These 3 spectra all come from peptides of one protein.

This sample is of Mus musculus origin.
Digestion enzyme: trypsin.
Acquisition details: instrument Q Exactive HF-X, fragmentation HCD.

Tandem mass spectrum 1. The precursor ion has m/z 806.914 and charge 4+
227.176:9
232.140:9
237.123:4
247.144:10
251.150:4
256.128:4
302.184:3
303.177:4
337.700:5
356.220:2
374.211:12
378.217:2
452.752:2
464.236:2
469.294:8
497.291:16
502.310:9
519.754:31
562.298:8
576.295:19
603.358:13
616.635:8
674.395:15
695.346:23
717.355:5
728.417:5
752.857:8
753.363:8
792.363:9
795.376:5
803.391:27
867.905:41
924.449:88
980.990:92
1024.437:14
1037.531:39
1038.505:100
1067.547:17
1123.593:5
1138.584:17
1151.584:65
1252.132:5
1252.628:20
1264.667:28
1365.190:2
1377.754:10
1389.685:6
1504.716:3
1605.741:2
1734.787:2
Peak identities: 303.18 y(2) | 374.21 y(3) | 502.31 y(4) | 603.36 y(5) | 302.18 y(5)++ | 674.40 y(6) | 337.70 y(6)++ | 1067.55 y(9) | 1138.58 y(10) | 1252.63 y(11) | 1389.69 y(12) | 695.35 y(12)++ | 1504.72 y(13) | 752.86 y(13)++ | 803.39 y(14)++ | 867.91 y(15)++ | 616.64 y(16)+++ | 980.99 y(17)++ | 1037.53 y(18)++ | 247.14 b(2) | 497.29 b(4) | 924.45 b(8) | 1038.51 b(9) | 519.75 b(9)++ | 1151.58 b(10) | 576.30 b(10)++ | 1264.67 b(11) | 1377.75 b(12) | 469.29 a(4) | 1123.59 a(10) | 227.18 internal-LI | 251.15 internal-IH | 356.22 internal-IIE | 753.36 y(13)++ isotope
Candidate: FVIHPESNNLIIIETDHNAYTEATKAQR (high, 99%)

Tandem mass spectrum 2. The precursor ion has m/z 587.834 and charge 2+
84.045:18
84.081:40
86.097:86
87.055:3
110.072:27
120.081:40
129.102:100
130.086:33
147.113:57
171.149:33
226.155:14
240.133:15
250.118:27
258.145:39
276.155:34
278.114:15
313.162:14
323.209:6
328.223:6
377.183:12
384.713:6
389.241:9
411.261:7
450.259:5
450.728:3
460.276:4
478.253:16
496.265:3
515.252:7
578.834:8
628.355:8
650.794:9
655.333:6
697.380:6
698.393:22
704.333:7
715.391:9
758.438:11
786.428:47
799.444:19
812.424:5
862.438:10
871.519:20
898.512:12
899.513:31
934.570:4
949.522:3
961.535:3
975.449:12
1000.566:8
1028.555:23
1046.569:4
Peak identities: 147.11 y(1) | 276.16 y(2) | 389.24 y(3) | 460.28 y(4) | 961.54 y(9) | 258.15 b(5)++ | 628.36 b(6) | 715.39 b(7) | 786.43 b(8) | 899.51 b(9) | 450.26 b(9)++ | 1028.56 b(10) | 129.10 y(1)-H2O | 130.09 y(1)-NH3 | 697.38 b(7)-H2O | 384.71 b(8)-H2O++ | 758.44 a(8) | 871.52 a(9) | 1000.57 a(10) | 578.83 precursor-H2O++ | 84.05 imm(E-H2O) | 84.08 imm(K-NH3) | 86.10 imm(L/I)
Candidate: GRAVMISAIEK (high, 99%)

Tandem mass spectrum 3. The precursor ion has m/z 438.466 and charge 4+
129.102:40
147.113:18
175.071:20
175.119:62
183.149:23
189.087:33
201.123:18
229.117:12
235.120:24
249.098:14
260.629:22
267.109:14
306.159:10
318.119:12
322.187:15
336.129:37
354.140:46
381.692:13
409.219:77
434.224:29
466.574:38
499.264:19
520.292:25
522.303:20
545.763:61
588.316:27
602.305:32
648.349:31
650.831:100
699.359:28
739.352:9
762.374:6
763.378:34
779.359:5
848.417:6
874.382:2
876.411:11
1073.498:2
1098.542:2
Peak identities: 175.12 y(1) | 322.19 y(2) | 409.22 y(3) | 522.30 y(4) | 545.76 y(9)++ | 602.31 y(10)++ | 650.83 y(11)++ | 434.22 y(11)+++ | 699.36 y(12)++ | 466.57 y(12)+++ | 354.14 b(3) | 1073.50 y(9)-NH3 | 336.13 b(3)-H2O | 189.09 a(2) | 201.12 internal-LS | 235.12 internal-HP | 249.10 internal-EH-H2O | 267.11 internal-EH
Candidate: SEHPPLCGRDHLSFR (high, 99%)

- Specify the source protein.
  Splicing factor 3B subunit 3 (Sf3b3, Q921M3).

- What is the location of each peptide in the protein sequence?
  GRAVMISAIEK (127-137), FVIHPESNNLIIIETDHNAYTEATKAQR (788-815), SEHPPLCGRDHLSFR (1150-1164).

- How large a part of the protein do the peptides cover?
  54 of its 1217 residues (4%).